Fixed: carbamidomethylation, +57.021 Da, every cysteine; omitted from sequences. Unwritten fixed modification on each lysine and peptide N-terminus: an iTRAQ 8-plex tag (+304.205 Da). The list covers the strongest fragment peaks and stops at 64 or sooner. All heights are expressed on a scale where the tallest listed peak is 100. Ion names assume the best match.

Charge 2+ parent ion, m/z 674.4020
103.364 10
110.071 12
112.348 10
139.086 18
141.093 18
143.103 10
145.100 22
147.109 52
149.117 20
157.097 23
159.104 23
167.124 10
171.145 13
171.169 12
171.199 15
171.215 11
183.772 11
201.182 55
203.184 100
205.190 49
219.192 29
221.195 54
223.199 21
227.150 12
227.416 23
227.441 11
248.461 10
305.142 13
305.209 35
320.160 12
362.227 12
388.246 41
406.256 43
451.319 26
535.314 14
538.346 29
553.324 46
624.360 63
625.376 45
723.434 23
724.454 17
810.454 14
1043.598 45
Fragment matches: 624.360: b3, 553.324: b2, 625.376: y3, 406.256: b1, 305.209: tag ion, 538.346: y2, 451.319: y1, 723.434: b4, 810.454: b5, 535.314: b2-18
Ranked matches:
  TFAVSSK (0.99)
Mods: only the fixed ones
Formula: C47[13C]14H102N14[15N]2O17
Matched intensity: 30%
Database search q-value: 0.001
Residues the ladder does not order: none

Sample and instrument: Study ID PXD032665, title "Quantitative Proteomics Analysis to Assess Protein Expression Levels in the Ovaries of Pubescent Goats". Sample: Capra hircus. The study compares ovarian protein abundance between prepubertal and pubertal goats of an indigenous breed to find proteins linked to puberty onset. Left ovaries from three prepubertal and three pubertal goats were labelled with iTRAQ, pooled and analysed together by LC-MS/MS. Conditions of this sample: strain: Anhui white goat; material: ovary; itraq mix: prepubertal and pubertal ovaries. Proteolysis was carried out with trypsin. Instrument: Q Exactive HF.